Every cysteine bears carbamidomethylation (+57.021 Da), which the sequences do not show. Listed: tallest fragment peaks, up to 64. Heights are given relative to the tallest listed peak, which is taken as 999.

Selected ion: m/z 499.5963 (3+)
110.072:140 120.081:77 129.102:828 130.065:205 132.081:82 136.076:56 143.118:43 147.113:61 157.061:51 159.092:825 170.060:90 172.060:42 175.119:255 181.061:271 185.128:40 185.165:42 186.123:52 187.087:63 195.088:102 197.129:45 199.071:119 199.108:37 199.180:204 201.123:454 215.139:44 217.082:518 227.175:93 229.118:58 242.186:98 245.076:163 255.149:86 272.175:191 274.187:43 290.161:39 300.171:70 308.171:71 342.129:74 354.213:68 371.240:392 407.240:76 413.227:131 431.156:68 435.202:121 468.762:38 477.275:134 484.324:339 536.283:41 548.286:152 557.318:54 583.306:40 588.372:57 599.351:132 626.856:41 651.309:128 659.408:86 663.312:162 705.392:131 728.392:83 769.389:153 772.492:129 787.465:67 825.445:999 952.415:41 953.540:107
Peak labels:
| m/z | ion |
|---|---|
| 159.09 | imm. W |
| 175.12 | y1 |
| 186.12 | y3²⁺ |
| 197.13 | internal-PV |
| 201.12 | internal-DL-CO |
| 217.08 | a2 |
| 229.12 | internal-DL |
| 242.19 | internal-LK |
| 245.08 | b2 |
| 272.18 | internal-WL-CO |
| 274.19 | y2 |
| 300.17 | internal-WL |
| 342.13 | internal-PED |
| 354.21 | y3-NH3 |
| 371.24 | y3 |
| 413.23 | y7²⁺ |
| 431.16 | b3 |
| 468.76 | y8-NH3²⁺ |
| 477.28 | y8²⁺ |
| 484.32 | y4 |
| 599.35 | y5 |
| 626.86 | y10²⁺ |
| 728.39 | y6 |
| 769.39 | b6 |
| 825.45 | y7 |
| 953.54 | y8 |
First choice: DEWLKPEDLPVR
ID confidence: 0.99
PTMs: none
Monoisotopic mass: 1495.7671 Da
Cleavages seen: 10 of 11
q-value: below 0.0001
Protein: Serine--tRNA ligase, cytoplasmic (sars1, A0A8P4GMJ5)
Order not shown by the fragments: D1-E2
Probable co-eluting peptide: HGIVEDWDLMER, charge 3, m/z 500.57; its peaks: b2 195.09, b3 308.17, b4 407.24, y3 435.20, b5 536.28, y4 548.29, b6 651.31, y5 663.31, b8 952.42

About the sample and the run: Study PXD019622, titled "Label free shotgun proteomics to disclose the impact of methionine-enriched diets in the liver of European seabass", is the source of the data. The sample was prepared from Dicentrarchus labrax. Sample conditions: material: liver; time: 85 days of feeding. The proteins underwent trypsin digestion. These spectra were measured on Q Exactive.